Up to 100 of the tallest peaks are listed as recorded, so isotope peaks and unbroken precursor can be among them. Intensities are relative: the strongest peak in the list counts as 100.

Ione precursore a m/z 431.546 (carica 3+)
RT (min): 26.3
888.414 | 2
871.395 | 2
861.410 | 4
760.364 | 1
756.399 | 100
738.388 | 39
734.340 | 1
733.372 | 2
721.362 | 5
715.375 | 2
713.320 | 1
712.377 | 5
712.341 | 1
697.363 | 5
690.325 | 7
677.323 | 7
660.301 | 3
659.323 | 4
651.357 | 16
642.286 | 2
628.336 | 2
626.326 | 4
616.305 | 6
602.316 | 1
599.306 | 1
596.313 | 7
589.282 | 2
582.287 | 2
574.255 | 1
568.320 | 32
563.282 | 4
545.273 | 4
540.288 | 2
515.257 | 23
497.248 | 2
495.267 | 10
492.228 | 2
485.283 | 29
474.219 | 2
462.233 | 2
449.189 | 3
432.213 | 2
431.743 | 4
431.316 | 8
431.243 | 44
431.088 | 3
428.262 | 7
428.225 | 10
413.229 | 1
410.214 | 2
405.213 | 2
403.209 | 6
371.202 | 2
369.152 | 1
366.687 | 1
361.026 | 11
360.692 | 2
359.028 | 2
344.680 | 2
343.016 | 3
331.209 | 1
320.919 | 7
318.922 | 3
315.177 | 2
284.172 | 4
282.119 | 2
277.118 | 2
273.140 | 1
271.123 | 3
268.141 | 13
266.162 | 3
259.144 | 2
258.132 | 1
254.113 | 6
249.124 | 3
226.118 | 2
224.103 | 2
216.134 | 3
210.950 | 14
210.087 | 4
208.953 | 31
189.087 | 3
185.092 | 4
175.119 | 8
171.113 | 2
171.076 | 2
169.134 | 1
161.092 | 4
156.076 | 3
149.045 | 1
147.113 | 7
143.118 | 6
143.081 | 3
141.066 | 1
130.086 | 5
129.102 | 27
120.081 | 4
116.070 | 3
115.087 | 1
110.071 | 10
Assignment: KFEGTNTSGSHK (confident, 99%)
Modified residues: none
Chemical formula: C54H85N17O20
Calculated mass: 1291.6157 Da
Explained intensity: 21%
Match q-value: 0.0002
Observed mass: 1291.616 Da
Peptide ends: one end was not made by the enzyme
Peak assignments: [(147.11, "y1"), (284.17, "y2"), (371.20, "y3"), (428.23, "y4"), (515.26, "y5"), (258.13, "y5++"), (616.31, "y6"), (888.41, "y9"), (405.21, "b3"), (462.23, "b4"), (563.28, "b5"), (677.32, "b6"), (129.10, "y1-H2O"), (130.09, "y1-NH3"), (266.16, "y2-H2O"), (410.21, "y4-H2O"), (497.25, "y5-H2O"), (249.12, "y5-H2O++"), (712.34, "y7-H2O"), (713.32, "y7-NH3"), (871.40, "y9-NH3"), (574.26, "y11-NH3++"), (259.14, "b2-NH3"), (545.27, "b5-H2O"), (273.14, "b5-H2O++"), (660.30, "b6-NH3"), (760.36, "b7-H2O"), (110.07, "imm. H"), (120.08, "imm. F")]

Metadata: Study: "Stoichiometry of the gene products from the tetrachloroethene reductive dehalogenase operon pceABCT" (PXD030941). Proteolytic enzyme: trypsin. The mass spectrometer used for acquisition was Orbitrap Exploris 480.